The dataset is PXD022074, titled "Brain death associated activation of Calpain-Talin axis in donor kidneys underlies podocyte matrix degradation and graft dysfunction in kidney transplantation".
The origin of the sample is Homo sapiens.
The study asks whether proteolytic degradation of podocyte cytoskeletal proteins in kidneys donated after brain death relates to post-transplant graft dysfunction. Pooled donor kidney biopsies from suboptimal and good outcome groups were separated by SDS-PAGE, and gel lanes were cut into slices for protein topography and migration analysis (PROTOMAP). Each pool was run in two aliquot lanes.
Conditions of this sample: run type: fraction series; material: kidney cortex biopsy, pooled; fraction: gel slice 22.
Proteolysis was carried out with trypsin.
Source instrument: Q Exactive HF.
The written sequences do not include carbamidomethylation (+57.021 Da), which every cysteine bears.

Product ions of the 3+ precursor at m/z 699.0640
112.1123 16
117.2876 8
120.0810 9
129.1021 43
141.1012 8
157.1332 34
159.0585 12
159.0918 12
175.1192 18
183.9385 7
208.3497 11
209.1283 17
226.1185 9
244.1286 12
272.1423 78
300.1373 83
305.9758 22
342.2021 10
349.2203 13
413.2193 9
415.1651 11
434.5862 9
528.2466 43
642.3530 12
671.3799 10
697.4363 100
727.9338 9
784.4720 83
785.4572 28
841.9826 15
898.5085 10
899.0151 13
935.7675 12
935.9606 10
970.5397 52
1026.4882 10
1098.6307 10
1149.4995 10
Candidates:
- (+26)-ICLDILKDKWSPALQIR (prob. 0.90)
PTMs: an acetaldehyde adduct on the N-terminus; Monoisotopic mass: 2094.1660 Da; Mass error: +2.0 ppm; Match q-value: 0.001; Taxon: Homo sapiens; Neutral mass: 2094.170 Da; Stretches of unproven order: I1-C2, K7-D8, P12-I16
Identified fragments:
m/z 112.1123: a(1)
m/z 159.0918: imm. W
m/z 175.1192: y(1)
m/z 244.1286: int. KD
m/z 272.1423: a(2)
m/z 300.1373: b(2)
m/z 342.2021: int. LDI
m/z 349.2203: y(6)++
m/z 413.2193: b(3)
m/z 528.2466: b(4)
m/z 671.3799: y(11)++
m/z 697.4363: y(6)
m/z 727.9338: y(12)++
m/z 784.4720: y(7)
m/z 841.9826: y(14)++
m/z 898.5085: y(15)++
m/z 899.0151: y(15)++ isotope
m/z 970.5397: y(8)
m/z 1098.6307: y(9)